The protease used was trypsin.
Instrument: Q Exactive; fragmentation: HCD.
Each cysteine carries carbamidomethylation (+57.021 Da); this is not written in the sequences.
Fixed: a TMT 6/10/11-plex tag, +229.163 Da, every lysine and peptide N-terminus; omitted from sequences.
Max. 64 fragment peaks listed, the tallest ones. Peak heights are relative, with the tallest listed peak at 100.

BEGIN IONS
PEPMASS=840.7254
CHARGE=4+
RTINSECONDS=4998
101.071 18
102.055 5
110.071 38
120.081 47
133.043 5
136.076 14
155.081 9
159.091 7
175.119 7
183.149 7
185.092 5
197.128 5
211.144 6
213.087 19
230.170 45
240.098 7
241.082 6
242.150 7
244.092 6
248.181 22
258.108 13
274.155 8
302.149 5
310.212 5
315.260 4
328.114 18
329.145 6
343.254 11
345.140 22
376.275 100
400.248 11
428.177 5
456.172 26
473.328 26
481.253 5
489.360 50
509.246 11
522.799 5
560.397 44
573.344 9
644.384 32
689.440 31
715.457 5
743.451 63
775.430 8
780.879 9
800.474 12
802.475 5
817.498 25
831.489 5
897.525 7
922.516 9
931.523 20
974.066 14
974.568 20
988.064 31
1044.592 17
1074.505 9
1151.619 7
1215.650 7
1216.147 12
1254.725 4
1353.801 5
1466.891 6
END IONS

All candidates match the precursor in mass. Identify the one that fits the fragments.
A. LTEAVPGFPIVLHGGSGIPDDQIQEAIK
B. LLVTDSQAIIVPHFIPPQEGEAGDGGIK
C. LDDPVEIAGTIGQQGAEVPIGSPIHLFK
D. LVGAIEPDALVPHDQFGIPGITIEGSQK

A, that is, LTEAVPGFPIVLHGGSGIPDDQIQEAIK. Matched b and y ions by option: 19 for A, 3 for B, 3 for C and 2 for D.

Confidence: 90%
What each peak is: 101.07: Imm-Q | 102.06: Imm-E | 110.07: Imm-H | 120.08: Imm-F | 155.08: internal-PG | 183.15: internal-PI-CO | 185.09: internal-PD-CO | 197.13: internal-VP | 211.14: internal-PI | 213.09: internal-PD | 230.17: intact tag | 240.10: internal-QE-H2O | 242.15: internal-QI | 244.09: internal-DQ | 258.11: internal-QE | 302.15: internal-PGF | 310.21: internal-PIV | 315.26: a1+ | 328.11: internal-PDD | 329.15: internal-QEA | 343.25: b1+ | 376.28: y1+ | 400.25: y5-H2O++ | 456.17: internal-PDDQ | 489.36: y2+ | 560.40: y3+ | 573.34: b3+ | 644.38: b4+ | 689.44: y4+ | 715.46: a5+ | 743.45: b5+ | 800.47: y5-NH3+ | 802.48: b13++ | 817.50: y5+ | 897.53: b7+ | 922.52: b17-H2O++ | 931.52: b17++ | 988.06: b18++ | 1044.59: b8+ | 1151.62: b21++ | 1215.65: b22++ | 1216.15: b22++ M+1 | 1254.73: b10+ | 1353.80: b11+ | 1466.89: b12+